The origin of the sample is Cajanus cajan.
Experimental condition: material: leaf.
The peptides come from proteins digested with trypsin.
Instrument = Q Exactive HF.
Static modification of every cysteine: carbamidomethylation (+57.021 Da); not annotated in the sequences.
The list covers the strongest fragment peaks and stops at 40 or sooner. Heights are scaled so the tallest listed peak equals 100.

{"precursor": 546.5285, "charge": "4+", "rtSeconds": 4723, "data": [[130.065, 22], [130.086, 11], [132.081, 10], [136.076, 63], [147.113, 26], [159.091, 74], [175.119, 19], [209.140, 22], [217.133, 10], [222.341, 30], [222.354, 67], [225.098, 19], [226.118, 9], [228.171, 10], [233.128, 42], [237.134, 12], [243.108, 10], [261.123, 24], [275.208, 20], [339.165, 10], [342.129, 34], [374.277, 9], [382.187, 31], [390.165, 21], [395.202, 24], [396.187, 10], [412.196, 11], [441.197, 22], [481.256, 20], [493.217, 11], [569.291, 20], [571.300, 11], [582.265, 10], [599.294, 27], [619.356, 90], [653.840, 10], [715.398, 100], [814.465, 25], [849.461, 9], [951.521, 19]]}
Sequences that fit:
1. QNLGWPYEPFHVPEDVKK	0.90
Mods: none | Chemical formula: C103H147N25O28 | Theoretical neutral mass: 2182.0847 Da | Matched intensity: 72% | Bonds covered: 8 of 17 | From protein: transketolase (KK1_021159, A0A151UC86)
Fragment assignments: 130.086 (y1-17) | 136.076 (imm Y) | 147.113 (y1) | 159.091 (imm W) | 209.140 (internal-HV-28) | 225.098 (b2-18) | 228.171 (internal-VK) | 233.128 (internal-PY-28) | 237.134 (internal-HV) | 243.108 (b2) | 261.123 (internal-PY) | 275.208 (y2) | 339.165 (b3-17) | 342.129 (internal-PED) | 374.277 (y3) | 382.187 (internal-PFH) | 390.165 (internal-PYE) | 395.202 (b4-18) | 396.187 (b4-17) | 441.197 (internal-VPED) | 481.256 (internal-PFHV) | 569.291 (internal-PEDVK) | 571.300 (a5) | 582.265 (b5-17) | 599.294 (b5) | 653.840 (y11-18(2+)) | 715.398 (y6) | 814.465 (y7) | 951.521 (y8)